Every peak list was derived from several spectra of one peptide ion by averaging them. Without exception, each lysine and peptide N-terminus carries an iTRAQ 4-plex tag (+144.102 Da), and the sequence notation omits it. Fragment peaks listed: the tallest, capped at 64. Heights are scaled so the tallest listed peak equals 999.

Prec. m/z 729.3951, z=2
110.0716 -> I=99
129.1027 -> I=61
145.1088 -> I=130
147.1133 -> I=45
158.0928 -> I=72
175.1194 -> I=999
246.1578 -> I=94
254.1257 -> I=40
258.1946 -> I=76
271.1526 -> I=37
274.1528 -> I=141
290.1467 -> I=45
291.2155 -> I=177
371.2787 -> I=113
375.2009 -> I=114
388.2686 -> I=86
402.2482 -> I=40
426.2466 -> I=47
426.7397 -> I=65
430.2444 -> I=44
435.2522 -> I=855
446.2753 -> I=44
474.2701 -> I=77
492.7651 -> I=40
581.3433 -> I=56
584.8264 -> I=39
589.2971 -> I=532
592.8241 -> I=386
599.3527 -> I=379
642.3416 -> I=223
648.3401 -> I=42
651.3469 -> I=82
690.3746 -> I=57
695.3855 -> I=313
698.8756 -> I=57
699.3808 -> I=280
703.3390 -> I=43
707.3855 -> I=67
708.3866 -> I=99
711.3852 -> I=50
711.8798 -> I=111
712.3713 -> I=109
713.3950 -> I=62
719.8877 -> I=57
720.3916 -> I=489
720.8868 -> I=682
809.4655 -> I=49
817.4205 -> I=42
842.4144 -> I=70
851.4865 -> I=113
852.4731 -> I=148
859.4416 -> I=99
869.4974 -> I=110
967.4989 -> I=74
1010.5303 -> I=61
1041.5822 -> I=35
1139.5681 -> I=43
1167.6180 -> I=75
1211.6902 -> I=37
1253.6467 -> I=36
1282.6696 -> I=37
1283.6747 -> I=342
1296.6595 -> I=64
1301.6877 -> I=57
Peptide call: ETVDNRPLVDR
Chance of being right: 0.99
Monoisotopic mass: 1456.7756 Da
Bond coverage: 8 of 10
Assignments: 145.1088 = whole tag, 158.0928 = y1-NH3, 175.1194 = y1, 246.1578 = a1, 271.1526 = internal NR, 274.1528 = b1, 290.1467 = y2, 375.2009 = b2, 426.2466 = y7-H2O++, 426.7397 = y7-NH3++, 435.2522 = y7++, 446.2753 = a3, 474.2701 = b3, 492.7651 = y8++, 581.3433 = y5-H2O, 584.8264 = b9++, 589.2971 = b4, 592.8241 = y10++, 599.3527 = y5, 642.3416 = b10++, 703.3390 = b5, 720.3916 = precursor-H2O++, 720.8868 = precursor-NH3++, 842.4144 = b6-NH3, 851.4865 = y7-H2O, 852.4731 = y7-NH3, 859.4416 = b6, 869.4974 = y7, 967.4989 = y8-NH3, 1167.6180 = y10-NH3, 1283.6747 = b10

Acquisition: The analysed material came from Plasmodium falciparum. Ion dissociation was performed by HCD.